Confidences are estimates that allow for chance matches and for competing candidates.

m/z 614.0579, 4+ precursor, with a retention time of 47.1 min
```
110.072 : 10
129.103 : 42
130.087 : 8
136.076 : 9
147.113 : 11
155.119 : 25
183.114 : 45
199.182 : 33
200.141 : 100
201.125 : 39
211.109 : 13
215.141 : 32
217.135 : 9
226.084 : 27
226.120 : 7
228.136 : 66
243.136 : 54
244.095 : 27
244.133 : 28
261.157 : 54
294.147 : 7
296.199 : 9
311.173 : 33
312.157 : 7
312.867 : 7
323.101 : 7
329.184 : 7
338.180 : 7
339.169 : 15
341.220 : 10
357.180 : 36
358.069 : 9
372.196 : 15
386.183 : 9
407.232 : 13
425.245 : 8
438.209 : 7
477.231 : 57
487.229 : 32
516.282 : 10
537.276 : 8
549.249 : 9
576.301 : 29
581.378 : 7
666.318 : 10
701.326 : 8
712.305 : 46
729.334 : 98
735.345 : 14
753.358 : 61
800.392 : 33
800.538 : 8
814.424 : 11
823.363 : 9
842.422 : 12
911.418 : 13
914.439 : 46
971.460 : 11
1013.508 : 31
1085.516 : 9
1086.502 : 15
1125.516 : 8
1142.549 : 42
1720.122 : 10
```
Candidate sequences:
  TNRDQNLENLIEVNSHVSENK [confident, 99%]
Calculated monoisotopic mass: 2452.1942 Da
Measured neutral mass: 2452.202 Da
Matched peaks:
mz,ion
110.072,Imm-H
129.103,y1-18
130.087,y1-17
147.113,y1
200.141,internal NL-28
215.141,internal LE-28
228.136,internal NL
243.136,internal LE
244.095,internal DQ
244.133,y2-17
261.157,y2
341.220,internal NLI
357.180,y6^2
372.196,b3
386.183,internal NRD
438.209,internal VNSH
477.231,y4
487.229,b4
576.301,y5
712.305,b6-17
729.334,b6
800.392,y7
814.424,a7
842.422,b7
914.439,y8
971.460,b8
1013.508,y9
1085.516,b9
1125.516,y10-17
1142.549,y10

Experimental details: Organism(s): Homo sapiens. Fragmentation used: HCD.